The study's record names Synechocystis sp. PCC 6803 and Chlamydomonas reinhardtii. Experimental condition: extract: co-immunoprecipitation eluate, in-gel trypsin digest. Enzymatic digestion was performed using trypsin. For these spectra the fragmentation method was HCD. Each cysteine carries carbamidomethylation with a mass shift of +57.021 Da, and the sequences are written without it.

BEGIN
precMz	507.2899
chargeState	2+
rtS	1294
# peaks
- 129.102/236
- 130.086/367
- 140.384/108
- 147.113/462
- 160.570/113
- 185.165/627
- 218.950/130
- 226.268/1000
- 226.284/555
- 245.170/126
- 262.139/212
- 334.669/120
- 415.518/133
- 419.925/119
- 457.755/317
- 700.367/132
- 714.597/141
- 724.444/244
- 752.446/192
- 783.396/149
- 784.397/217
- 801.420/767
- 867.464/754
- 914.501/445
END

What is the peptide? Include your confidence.
VLTRPNADK
Conf.: 0.99

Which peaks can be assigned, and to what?
147.113 [y1]; 262.139 [y2]; 700.367 [y6]; 801.420 [y7]; 914.501 [y8]; 457.755 [y8^2]; 752.446 [b7]; 867.464 [b8]; 129.102 [y1-18]; 130.086 [y1-17]; 784.397 [y7-17]; 185.165 [a2]; 724.444 [a7]